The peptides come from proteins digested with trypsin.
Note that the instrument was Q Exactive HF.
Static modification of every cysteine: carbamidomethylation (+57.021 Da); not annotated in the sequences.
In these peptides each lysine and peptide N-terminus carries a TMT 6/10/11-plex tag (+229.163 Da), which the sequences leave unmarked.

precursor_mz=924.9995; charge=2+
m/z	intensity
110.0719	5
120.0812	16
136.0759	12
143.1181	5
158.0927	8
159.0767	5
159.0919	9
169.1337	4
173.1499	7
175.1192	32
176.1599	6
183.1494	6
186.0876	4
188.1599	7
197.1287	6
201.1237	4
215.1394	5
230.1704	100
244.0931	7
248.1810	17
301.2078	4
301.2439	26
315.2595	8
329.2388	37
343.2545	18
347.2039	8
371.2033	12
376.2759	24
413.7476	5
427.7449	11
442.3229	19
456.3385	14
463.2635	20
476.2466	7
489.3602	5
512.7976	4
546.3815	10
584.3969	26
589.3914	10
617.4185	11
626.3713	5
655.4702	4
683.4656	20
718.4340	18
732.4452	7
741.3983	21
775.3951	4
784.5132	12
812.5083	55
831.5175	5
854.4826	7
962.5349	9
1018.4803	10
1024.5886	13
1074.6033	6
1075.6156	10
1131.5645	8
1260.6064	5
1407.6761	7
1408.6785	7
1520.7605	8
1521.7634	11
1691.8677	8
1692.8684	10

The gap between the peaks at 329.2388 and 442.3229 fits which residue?
It works out to 113.0841, which fits leucine or isoleucine (L/I) (residue mass 113.0841).

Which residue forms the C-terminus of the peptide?
Arginine, written R.

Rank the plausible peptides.
VLFEIGGEVAEETAR
How sure: 99%

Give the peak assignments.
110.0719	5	unknown
120.0812	16	F immonium
136.0759	12	unknown
143.1181	5	unknown
158.0927	8	y1-NH3
159.0767	5	unknown
159.0919	9	unknown
169.1337	4	unknown
173.1499	7	unknown
175.1192	32	y1
176.1599	6	unknown
183.1494	6	unknown
186.0876	4	unknown
188.1599	7	unknown
197.1287	6	unknown
201.1237	4	unknown
215.1394	5	unknown
230.1704	100	tag ion
244.0931	7	int GGE
248.1810	17	unknown
301.2078	4	unknown
301.2439	26	a1
315.2595	8	unknown
329.2388	37	b1
343.2545	18	unknown
347.2039	8	y3
371.2033	12	unknown
376.2759	24	unknown
413.7476	5	unknown
427.7449	11	unknown
442.3229	19	b2
456.3385	14	unknown
463.2635	20	unknown
476.2466	7	y4
489.3602	5	unknown
512.7976	4	unknown
546.3815	10	unknown
584.3969	26	unknown
589.3914	10	b3
617.4185	11	unknown
626.3713	5	unknown
655.4702	4	unknown
683.4656	20	unknown
718.4340	18	b4
732.4452	7	unknown
741.3983	21	unknown
775.3951	4	y7
784.5132	12	unknown
812.5083	55	unknown
831.5175	5	b5
854.4826	7	unknown
962.5349	9	unknown
1018.4803	10	y10
1024.5886	13	unknown
1074.6033	6	b8
1075.6156	10	unknown
1131.5645	8	y11
1260.6064	5	y12
1407.6761	7	y13
1408.6785	7	y13 13C
1520.7605	8	y14
1521.7634	11	y14 13C
1691.8677	8	unknown
1692.8684	10	unknown

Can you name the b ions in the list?
b1, b2, b3, b4, b5 and b8.